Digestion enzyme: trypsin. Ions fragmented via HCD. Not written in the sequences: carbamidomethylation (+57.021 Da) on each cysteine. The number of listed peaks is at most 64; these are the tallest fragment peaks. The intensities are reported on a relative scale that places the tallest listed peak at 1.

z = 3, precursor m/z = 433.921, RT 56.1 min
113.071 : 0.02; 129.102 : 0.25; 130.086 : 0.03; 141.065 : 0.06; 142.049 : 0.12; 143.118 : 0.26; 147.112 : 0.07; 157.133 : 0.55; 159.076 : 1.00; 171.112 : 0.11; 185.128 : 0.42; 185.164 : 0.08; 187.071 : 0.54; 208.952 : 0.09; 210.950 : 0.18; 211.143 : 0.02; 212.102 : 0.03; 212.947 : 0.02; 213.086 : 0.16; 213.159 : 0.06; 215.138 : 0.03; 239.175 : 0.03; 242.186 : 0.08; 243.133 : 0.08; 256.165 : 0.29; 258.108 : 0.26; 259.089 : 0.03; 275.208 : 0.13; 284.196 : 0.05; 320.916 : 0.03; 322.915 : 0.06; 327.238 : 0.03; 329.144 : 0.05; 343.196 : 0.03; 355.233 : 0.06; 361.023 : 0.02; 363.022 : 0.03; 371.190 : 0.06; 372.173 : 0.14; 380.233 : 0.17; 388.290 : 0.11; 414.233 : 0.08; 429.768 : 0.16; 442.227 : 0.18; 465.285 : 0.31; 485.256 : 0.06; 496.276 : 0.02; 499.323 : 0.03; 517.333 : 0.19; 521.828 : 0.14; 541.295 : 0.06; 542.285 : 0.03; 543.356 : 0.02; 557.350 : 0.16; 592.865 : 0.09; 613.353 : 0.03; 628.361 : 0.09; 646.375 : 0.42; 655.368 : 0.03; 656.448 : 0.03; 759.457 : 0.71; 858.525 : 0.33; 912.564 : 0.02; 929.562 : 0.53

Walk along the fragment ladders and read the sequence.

The precursor m/z of 433.921 at charge 3+ translates to a neutral mass of 1298.741 Da.

The y ladder begins at 19.018 (water plus a proton) and is read from the C-terminus:
y1 147.112: +128.094 = K
y2 275.208: +128.096 = K
y3 388.290: +113.082 = L/I
y4 517.333: +129.043 = E
y5 646.375: +129.042 = E
y6 759.457: +113.082 = L/I
y7 858.525: +99.068 = V
y8 929.562: +71.037 = A
The whole peptide (MH+) lies 370.19 above the last y ion, matching a gap of unknown composition

b-ion series, N-terminus onward, starting at 1.007 (a proton):
b ion 187.071: +186.064 = a gap (could be W, or A + D, or E + G, in either order)
b ion 258.108: +71.037 = A
b ion 371.190: +113.082 = L/I
b ion 442.227: +71.037 = A
b ion 541.295: +99.068 = V

What the steps support is <186.064>ALAVLEELKK; they leave the rest open. L stands for leucine or isoleucine, which have the same mass.

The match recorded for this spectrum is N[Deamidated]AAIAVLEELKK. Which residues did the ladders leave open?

The gap of 186.064 is N[Deamidated]A, calculated 186.064.
Peptide mass: 1298.745 Da (calculated).

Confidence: 0.99
Fragment annotation:
147.11: y1 +K
275.21: y2 +K
388.29: y3 +L
517.33: y4 +E
646.38: y5 +E
759.46: y6 +L
380.23: y6²⁺
858.53: y7 +V
429.77: y7²⁺
929.56: y8 +A
465.29: y8²⁺
521.83: y9²⁺ +I
557.35: y10²⁺ +A
592.87: y11²⁺ +A
187.07: b2 +N[Deamidated]A
258.11: b3 +A
371.19: b4 +I
442.23: b5 +A
541.30: b6 +V
129.10: y1-H2O
130.09: y1-NH3
499.32: y4-H2O
628.36: y5-H2O
159.08: a2
343.20: a4
414.23: a5
143.12: internal AV-CO
157.13: internal AI-CO
171.11: internal AV
185.13: internal AI
185.16: internal VL-CO
213.16: internal VL
215.14: internal LE-CO
242.19: internal LK
243.13: internal LE
256.17: internal AAI
259.09: internal EE
284.20: internal IAV
355.23: internal AIAV
372.17: internal LEE
485.26: internal LEEL